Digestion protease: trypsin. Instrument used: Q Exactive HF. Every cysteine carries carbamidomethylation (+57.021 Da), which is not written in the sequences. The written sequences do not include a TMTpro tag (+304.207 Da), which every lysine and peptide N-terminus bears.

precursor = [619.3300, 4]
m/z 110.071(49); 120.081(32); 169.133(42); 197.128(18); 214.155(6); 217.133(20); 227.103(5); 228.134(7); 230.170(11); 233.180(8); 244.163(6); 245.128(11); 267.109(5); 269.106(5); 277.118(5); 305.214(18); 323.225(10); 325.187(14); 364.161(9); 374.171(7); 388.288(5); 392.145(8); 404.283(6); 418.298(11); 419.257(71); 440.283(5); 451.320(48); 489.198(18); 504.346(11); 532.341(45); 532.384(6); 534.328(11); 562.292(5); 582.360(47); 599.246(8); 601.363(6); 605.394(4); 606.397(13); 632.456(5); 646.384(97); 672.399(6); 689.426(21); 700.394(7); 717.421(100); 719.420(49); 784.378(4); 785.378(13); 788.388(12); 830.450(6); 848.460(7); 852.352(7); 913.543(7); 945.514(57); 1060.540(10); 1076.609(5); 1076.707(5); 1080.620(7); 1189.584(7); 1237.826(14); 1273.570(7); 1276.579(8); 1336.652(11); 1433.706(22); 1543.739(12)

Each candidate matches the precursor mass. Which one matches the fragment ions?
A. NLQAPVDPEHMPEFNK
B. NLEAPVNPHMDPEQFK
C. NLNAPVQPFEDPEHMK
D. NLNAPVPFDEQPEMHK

C

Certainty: 0.99
Marked peaks: 110.071 is immonium H, 120.081 is immonium F, 169.133 is PV-CO internal, 197.128 is PV internal, 217.133 is PF-CO internal, 227.103 is PE internal, 228.134 is LN internal, 245.128 is PF internal, 267.109 is EH internal, 269.106 is HM internal, 277.118 is FE internal, 305.214 is tag ion, 325.187 is PVQ internal, 364.161 is PEH internal, 374.171 is PFE internal, 392.145 is FED internal, 419.257 is b(1), 451.320 is y(1), 489.198 is PFED internal, 504.346 is a(2), 532.341 is b(2), 582.360 is y(2), 646.384 is b(3), 689.426 is a(4), 700.394 is b(4)-NH3, 717.421 is b(4), 719.420 is y(3), 830.450 is y(4)-H2O, 848.460 is y(4), 913.543 is b(6), 945.514 is y(5), 1060.540 is y(6), 1189.584 is y(7), 1336.652 is y(8), 1433.706 is y(9), 1543.739 is y(10)-H2O